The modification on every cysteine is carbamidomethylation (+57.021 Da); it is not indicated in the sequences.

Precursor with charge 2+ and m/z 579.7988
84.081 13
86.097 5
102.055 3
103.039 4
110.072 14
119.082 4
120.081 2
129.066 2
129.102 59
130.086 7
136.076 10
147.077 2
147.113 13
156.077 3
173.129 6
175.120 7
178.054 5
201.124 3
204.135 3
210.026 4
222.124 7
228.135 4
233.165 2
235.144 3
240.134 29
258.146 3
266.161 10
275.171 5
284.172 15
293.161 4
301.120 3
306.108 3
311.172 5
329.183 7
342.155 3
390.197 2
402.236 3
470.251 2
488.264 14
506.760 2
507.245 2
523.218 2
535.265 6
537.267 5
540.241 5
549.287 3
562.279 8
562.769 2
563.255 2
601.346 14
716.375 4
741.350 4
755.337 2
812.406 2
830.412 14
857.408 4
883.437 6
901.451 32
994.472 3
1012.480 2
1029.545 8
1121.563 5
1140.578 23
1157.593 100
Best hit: EKANDIGFHK [confident, 99%]
Modifications: none
Formula: C51H79N15O16
Calculated monoisotopic mass: 1157.5829 Da
Mass error: +0.1 ppm
Matched intensity: 54%
Bond coverage: 8 of 9
Protein match: Small ribosomal subunit protein uS14B (RPS29B, P41058)
Location: 45-54
Precursor neutral mass: 1157.583 Da
Ions assigned: y1 +K (147.11); y2 +H (284.17); y4 +GF (488.26); y5 +I (601.35); y6 +D (716.38); y7 +N (830.41); y8 +A (901.45); y9 +K (1029.55); b2 +EK (258.15); b3 +A (329.18); b9 (1012.48); y1-18 (129.10); y1-17 (130.09); y2-18 (266.16); y4-18 (470.25); y7-18 (812.41); y8-18 (883.44); y9-17^2+ (506.76); b2-18 (240.13); b3-18 (311.17); b5-18 (540.24); b8-18 (857.41); b9-18 (994.47); a1 (102.06); int(GFH) (342.16); K-17 immonium (84.08); L/I immonium (86.10); H immonium (110.07); F immonium (120.08)

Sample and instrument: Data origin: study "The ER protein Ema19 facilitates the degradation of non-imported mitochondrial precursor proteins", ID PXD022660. Species listed for the study: Chlamydomonas reinhardtii and Saccharomyces cerevisiae. The sample: material: cell lysate; medium: full medium with 2% glucose; extract: GFP-Trap co-immunoprecipitation, on-bead tryptic digest. The digest was prepared with trypsin. Acquisition was done on Q Exactive HF. Fragments with a clear isotope pattern were recalculated as singly charged ions.